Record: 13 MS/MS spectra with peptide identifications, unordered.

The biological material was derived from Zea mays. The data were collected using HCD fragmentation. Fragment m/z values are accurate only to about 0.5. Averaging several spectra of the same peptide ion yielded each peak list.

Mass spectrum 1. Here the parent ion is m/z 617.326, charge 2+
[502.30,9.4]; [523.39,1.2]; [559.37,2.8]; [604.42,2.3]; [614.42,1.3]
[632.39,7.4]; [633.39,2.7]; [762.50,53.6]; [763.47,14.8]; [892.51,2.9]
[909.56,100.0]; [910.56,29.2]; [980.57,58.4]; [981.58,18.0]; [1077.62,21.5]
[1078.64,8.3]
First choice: GVPAFWLNAMK (prob. 90%)
Molecular formula: C59H88N14O13S
Annotated peaks: 762.50 -> y6, 909.56 -> y7, 980.57 -> y8, 1077.62 -> y9, 559.37 -> y5-NH3, 892.51 -> y7-NH3, 763.47 -> y6 isotope, 910.56 -> y7 isotope, 981.58 -> y8 isotope, 1078.64 -> y9 isotope

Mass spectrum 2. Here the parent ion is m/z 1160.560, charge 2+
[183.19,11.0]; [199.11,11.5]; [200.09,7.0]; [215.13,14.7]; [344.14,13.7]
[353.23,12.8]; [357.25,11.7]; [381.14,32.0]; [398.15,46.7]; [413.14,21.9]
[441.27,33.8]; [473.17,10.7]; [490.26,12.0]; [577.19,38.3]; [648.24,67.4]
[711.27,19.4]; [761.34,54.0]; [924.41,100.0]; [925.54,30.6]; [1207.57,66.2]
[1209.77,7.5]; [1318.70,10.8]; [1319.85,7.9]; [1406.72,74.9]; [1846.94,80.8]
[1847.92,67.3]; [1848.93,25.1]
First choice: GVDAMPEDVAQAVLYLASDEAR (prob. 90%)
Molecular formula: C99H158N26O36S
Annotated peaks: 490.26 -> y4, 577.19 -> y5, 648.24 -> y6, 761.34 -> y7, 924.41 -> y8, 1207.57 -> y11, 1406.72 -> y13, 1846.94 -> y17, 357.25 -> y3-H2O, 473.17 -> y4-NH3, 1318.70 -> y12-NH3, 925.54 -> y8 isotope, 1319.85 -> y12-NH3 isotope, 1847.92 -> y17 isotope

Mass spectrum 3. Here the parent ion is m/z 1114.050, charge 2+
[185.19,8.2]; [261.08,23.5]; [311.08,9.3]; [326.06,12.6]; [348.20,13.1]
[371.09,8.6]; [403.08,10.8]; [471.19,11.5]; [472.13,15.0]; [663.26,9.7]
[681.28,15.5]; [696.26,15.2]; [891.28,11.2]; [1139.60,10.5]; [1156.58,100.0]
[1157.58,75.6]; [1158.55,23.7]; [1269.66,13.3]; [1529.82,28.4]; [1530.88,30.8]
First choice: GESFYNPYIPQVLEELSNK (prob. 90%)
Molecular formula: C102H151N23O33
Annotated peaks: 261.08 -> y2, 348.20 -> y3, 1156.58 -> y10, 1269.66 -> y11, 1529.82 -> y13, 1139.60 -> y10-NH3, 403.08 -> b4-H2O, 681.28 -> b6-NH3, 1157.58 -> y10 isotope, 1530.88 -> y13 isotope

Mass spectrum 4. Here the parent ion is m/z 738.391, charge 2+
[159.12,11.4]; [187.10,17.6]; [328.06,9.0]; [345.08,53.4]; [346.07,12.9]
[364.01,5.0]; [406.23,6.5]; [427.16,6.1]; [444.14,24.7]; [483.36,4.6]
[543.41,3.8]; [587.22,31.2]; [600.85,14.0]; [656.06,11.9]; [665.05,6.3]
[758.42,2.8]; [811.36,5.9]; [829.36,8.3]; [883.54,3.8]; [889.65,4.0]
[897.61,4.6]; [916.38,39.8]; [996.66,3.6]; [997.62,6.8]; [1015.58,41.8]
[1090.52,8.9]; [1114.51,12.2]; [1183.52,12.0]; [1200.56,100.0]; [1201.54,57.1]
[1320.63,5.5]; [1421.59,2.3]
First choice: FQSVVSQLFQHR (prob. 90%)
Molecular formula: C67H102N20O18
Annotated peaks: 587.22 -> y4, 1200.56 -> y10, 600.85 -> y10++, 665.05 -> y11++, 889.65 -> b8, 811.36 -> y6-NH3, 897.61 -> y7-H2O, 996.66 -> y8-H2O, 997.62 -> y8-NH3, 1183.52 -> y10-NH3, 656.06 -> y11-H2O++, 345.08 -> b3-H2O, 444.14 -> b4-H2O, 543.41 -> b5-H2O, 758.42 -> b7-H2O, 1201.54 -> y10 isotope

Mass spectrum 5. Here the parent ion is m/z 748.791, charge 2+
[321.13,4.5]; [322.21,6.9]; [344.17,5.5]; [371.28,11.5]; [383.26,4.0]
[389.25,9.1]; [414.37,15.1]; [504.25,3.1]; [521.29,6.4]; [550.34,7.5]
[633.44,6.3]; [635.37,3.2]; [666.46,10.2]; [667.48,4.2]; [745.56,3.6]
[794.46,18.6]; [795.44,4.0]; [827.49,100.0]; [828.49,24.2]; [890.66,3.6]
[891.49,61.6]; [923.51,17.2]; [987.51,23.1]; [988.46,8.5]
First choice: GGGGGC[Carbamidomethyl]C[Carbamidomethyl]PPM[Oxidation]DLM[Oxidation]R (prob. 90%)
Molecular formula: C56H93N19O21S4
Annotated peaks: 322.21 -> y2, 550.34 -> y4, 794.46 -> y6, 891.49 -> y7, 795.44 -> y6 isotope

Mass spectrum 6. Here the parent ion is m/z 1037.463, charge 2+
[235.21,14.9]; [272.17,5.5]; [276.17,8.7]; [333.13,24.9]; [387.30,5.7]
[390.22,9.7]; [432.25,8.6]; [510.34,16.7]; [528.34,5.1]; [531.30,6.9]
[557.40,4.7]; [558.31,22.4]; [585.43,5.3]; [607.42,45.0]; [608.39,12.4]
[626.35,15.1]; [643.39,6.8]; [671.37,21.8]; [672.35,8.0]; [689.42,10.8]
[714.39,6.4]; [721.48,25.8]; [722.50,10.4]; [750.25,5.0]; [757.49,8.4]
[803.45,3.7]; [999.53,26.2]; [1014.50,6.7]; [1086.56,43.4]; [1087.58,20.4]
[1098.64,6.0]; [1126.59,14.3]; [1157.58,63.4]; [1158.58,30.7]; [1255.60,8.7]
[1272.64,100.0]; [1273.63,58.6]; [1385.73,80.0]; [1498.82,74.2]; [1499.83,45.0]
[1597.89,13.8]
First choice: GC[Carbamidomethyl]DGSVLLDASYDNPHPEK (prob. 99%)
Molecular formula: C87H132N24O33S
Annotated peaks: 276.17 -> y2, 510.34 -> y4, 607.42 -> y5, 721.48 -> y6, 999.53 -> y8, 1086.56 -> y9, 1157.58 -> y10, 1272.64 -> y11, 1385.73 -> y12, 1498.82 -> y13, 750.25 -> y13++, 1597.89 -> y14, 333.13 -> b3, 390.22 -> b4, 689.42 -> b7, 1255.60 -> y11-NH3, 558.31 -> b6-H2O, 671.37 -> b7-H2O, 608.39 -> y5 isotope, 672.35 -> b7-H2O isotope, 722.50 -> y6 isotope, 1087.58 -> y9 isotope, 1158.58 -> y10 isotope, 1273.63 -> y11 isotope, 1499.83 -> y13 isotope

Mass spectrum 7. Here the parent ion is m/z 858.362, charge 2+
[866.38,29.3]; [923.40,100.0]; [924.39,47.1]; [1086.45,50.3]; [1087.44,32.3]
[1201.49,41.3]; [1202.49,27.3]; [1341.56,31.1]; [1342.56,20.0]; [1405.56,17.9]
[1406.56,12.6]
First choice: FYGM[Oxidation]DYGGGYDIWR (prob. 90%)
Molecular formula: C80H102N18O23S
Annotated peaks: 866.38 -> y7, 923.40 -> y8, 1086.45 -> y9, 1201.49 -> y10, 1405.56 -> y12, 924.39 -> y8 isotope, 1087.44 -> y9 isotope, 1202.49 -> y10 isotope, 1406.56 -> y12 isotope

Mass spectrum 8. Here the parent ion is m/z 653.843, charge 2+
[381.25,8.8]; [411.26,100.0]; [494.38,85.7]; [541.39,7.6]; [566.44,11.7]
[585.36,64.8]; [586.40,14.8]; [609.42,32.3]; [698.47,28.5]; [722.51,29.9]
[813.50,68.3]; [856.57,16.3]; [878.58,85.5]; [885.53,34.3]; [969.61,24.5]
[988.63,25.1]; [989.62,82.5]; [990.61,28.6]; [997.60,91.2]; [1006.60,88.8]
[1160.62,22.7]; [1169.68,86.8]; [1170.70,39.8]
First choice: HYQGVIDALYK (prob. 99%)
Molecular formula: C61H91N15O17
Annotated peaks: 494.38 -> y4, 609.42 -> y5, 722.51 -> y6, 878.58 -> y8, 1006.60 -> y9, 1169.68 -> y10, 585.36 -> b5, 698.47 -> b6, 813.50 -> b7, 997.60 -> b9, 1160.62 -> b10, 988.63 -> y9-H2O, 989.62 -> y9-NH3, 856.57 -> a8, 969.61 -> a9, 411.26 -> b3-H2O or y7++, 586.40 -> b5 isotope, 990.61 -> y9-NH3 isotope, 1170.70 -> y10 isotope

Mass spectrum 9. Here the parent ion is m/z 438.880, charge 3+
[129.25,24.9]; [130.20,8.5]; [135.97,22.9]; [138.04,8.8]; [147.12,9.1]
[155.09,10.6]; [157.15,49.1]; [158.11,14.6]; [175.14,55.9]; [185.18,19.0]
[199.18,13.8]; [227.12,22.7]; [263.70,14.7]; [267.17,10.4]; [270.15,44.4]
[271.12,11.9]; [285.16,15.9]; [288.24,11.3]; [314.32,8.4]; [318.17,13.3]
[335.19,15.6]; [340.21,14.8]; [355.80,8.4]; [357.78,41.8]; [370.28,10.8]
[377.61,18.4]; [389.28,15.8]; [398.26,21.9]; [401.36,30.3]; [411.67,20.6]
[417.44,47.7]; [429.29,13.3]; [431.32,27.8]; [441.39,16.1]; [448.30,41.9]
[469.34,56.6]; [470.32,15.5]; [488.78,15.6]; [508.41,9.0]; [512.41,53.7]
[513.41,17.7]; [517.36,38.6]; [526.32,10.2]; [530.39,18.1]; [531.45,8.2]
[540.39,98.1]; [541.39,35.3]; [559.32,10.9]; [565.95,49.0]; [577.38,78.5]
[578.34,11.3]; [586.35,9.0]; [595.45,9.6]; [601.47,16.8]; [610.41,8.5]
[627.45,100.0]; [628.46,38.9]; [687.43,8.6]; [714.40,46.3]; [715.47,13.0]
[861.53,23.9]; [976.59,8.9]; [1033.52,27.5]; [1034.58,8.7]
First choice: IAPGDFHEIC[Carbamidomethyl]R (prob. 99%)
Molecular formula: C57H87N17O17S
Annotated peaks: 175.14 -> y1, 335.19 -> y2, 448.30 -> y3, 577.38 -> y4, 714.40 -> y5, 357.78 -> y5++, 861.53 -> y6, 976.59 -> y7, 488.78 -> y7++, 1033.52 -> y8, 517.36 -> y8++, 565.95 -> y9++, 401.36 -> y10+++, 185.18 -> b2, 318.17 -> y2-NH3, 559.32 -> y4-H2O, 508.41 -> y8-H2O++, 157.15 -> a2 or y1-H2O, 431.32 -> y6++ or y3-NH3, 601.47 -> y10++ or b6, 578.34 -> y4 isotope, 715.47 -> y5 isotope, 1034.58 -> y8 isotope

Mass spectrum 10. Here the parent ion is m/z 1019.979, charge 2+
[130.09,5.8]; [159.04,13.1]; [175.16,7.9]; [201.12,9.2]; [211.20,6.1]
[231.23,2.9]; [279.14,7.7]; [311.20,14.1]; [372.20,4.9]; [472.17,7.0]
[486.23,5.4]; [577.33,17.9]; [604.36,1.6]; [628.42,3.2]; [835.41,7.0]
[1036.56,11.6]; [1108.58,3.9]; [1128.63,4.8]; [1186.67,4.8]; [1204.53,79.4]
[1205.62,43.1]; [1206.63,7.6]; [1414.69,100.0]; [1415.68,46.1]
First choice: FYDAQPLPASSVADDWTR (prob. 90%)
Molecular formula: C92H131N23O30
Annotated peaks: 175.16 -> y1, 577.33 -> y4, 1036.56 -> y9, 1204.53 -> y11, 1414.69 -> y13, 311.20 -> b2, 835.41 -> b7, 1186.67 -> y11-H2O, 159.04 -> imm. W, 1205.62 -> y11 isotope, 1415.68 -> y13 isotope

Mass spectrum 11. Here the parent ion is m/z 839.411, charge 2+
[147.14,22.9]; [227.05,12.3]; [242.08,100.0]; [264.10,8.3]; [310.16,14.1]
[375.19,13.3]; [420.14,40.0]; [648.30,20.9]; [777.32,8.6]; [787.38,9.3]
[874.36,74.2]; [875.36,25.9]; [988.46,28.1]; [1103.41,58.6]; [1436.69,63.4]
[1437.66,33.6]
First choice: IQYGIDNPEEVC[Carbamidomethyl]IK (prob. 99%)
Molecular formula: C73H116N18O25S
Species: Zea mays
Annotated peaks: 147.14 -> y1, 420.14 -> y3, 648.30 -> y5, 777.32 -> y6, 874.36 -> y7, 988.46 -> y8, 1103.41 -> y9, 1436.69 -> y12, 242.08 -> b2, 787.38 -> b7-NH3, 875.36 -> y7 isotope, 1437.66 -> y12 isotope

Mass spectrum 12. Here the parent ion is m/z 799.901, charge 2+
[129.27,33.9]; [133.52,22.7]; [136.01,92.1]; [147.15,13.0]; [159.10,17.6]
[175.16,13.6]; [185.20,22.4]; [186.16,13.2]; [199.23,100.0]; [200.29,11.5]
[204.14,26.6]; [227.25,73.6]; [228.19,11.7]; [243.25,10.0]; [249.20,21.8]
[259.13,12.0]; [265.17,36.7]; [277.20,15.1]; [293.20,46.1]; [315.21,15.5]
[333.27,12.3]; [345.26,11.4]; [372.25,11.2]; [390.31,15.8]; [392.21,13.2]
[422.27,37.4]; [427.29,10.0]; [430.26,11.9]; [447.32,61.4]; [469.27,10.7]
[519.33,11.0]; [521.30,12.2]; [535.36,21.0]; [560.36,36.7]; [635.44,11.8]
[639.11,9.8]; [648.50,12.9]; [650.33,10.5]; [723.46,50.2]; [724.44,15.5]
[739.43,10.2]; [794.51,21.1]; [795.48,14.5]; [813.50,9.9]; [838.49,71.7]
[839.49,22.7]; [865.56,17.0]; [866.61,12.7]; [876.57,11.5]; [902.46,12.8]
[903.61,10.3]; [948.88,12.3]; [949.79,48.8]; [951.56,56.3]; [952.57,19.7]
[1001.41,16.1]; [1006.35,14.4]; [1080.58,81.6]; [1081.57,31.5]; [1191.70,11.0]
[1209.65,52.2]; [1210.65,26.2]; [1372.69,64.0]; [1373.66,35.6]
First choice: ILYEEIDYINEGK (prob. 99%)
Molecular formula: C73H111N15O25
Annotated peaks: 147.15 -> y1, 204.14 -> y2, 333.27 -> y3, 447.32 -> y4, 560.36 -> y5, 723.46 -> y6, 838.49 -> y7, 951.56 -> y8, 1080.58 -> y9, 1209.65 -> y10, 1372.69 -> y11, 227.25 -> b2, 390.31 -> b3, 519.33 -> b4, 648.50 -> b5, 876.57 -> b7, 129.27 -> y1-H2O, 315.21 -> y3-H2O, 430.26 -> y4-NH3, 372.25 -> b3-H2O, 199.23 -> a2, 136.01 -> imm. Y, 724.44 -> y6 isotope, 839.49 -> y7 isotope, 952.57 -> y8 isotope, 1081.57 -> y9 isotope, 1210.65 -> y10 isotope, 1373.66 -> y11 isotope

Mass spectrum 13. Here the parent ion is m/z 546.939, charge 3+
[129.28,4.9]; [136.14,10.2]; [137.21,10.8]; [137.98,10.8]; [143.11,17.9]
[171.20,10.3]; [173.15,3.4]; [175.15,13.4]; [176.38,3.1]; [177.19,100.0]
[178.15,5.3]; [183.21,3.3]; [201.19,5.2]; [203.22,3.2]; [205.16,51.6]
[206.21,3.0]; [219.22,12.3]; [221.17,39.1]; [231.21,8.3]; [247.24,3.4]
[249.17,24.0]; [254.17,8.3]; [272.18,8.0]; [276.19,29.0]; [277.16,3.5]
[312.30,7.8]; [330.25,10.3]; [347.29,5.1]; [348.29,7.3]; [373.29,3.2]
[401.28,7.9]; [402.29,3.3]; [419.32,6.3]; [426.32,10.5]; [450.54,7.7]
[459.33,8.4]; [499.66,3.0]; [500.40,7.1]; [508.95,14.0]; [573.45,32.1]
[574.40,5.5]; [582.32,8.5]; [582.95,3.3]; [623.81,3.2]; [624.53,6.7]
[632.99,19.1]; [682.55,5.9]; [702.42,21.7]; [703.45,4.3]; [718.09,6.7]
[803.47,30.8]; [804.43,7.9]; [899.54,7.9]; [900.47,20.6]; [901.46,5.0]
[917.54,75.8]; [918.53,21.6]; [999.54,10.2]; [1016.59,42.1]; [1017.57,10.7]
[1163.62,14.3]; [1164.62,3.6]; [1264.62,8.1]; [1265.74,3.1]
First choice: GFAVTFVNTEFNHR (prob. 99%)
Molecular formula: C75H107N21O21
Annotated peaks: 175.15 -> y1, 312.30 -> y2, 426.32 -> y3, 573.45 -> y4, 702.42 -> y5, 803.47 -> y6, 917.54 -> y7, 459.33 -> y7++, 1016.59 -> y8, 508.95 -> y8++, 1163.62 -> y9, 582.32 -> y9++, 1264.62 -> y10, 632.99 -> y10++, 682.55 -> y11++, 718.09 -> y12++, 205.16 -> b2, 276.19 -> b3, 899.54 -> y7-H2O, 900.47 -> y7-NH3, 999.54 -> y8-NH3, 177.19 -> a2, 347.29 -> a4, 574.40 -> y4 isotope, 703.45 -> y5 isotope, 804.43 -> y6 isotope, 901.46 -> y7-NH3 isotope, 918.53 -> y7 isotope, 1017.57 -> y8 isotope, 1164.62 -> y9 isotope, 1265.74 -> y10 isotope